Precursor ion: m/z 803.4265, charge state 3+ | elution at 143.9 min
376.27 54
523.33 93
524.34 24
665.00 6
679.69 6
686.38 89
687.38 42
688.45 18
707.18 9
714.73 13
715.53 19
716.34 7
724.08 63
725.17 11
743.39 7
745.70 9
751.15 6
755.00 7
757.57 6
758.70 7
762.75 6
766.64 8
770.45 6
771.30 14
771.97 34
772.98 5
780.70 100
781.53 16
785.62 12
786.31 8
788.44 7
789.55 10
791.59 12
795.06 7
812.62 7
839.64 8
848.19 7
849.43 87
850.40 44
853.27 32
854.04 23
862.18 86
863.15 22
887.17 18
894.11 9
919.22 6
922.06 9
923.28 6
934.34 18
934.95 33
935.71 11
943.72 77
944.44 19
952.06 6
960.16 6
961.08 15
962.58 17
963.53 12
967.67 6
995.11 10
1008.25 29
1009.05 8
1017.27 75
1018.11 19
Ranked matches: {"ETK[TMT6plex]DTDIVDEAIYYFK[TMT6plex]": 0.99}
Mods: a TMT 6/10/11-plex tag on K3 and a TMT 6/10/11-plex tag on K16; Molecular formula: C105[13C]8H172N20[15N]2O35; Monoisotopic mass: 2407.2565 Da; Precursor mass error: +0.5 ppm; Explained intensity: 60%; Backbone bonds with an ion: 6 of 15; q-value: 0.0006; Protein: Actin-related protein 2/3 complex subunit 3 (ARPC3, O15145); Organism: Homo sapiens; Order not fixed by the main ion series: E1-D6, I7-A11
Peaks accounted for:
| m/z | ion |
|---|---|
| 376.27 | y1 |
| 523.33 | y2 |
| 686.38 | y3 |
| 849.43 | y4 |
| 962.58 | y5 |
| 745.70 | y10²⁺ |
| 724.08 | b11²⁺ |
| 780.70 | b12²⁺ |
| 862.18 | b13²⁺ |
| 943.72 | b14²⁺ |
| 1017.27 | b15²⁺ |
| 524.34 | y2 13C |
| 687.38 | y3 13C |
| 850.40 | y4 13C |
| 963.53 | y5 13C |

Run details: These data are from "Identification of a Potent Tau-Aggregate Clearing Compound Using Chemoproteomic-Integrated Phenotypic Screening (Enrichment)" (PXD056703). Sample origin: Homo sapiens. Sample details: strain: SH-SY5Y; material: cell lysate; extract: streptavidin enrichment of probe-labelled proteins. Digested with trypsin. MS instrument: Orbitrap Fusion Lumos | fragmentation: CID. The fragment scans are low resolution (about ±0.5 m/z).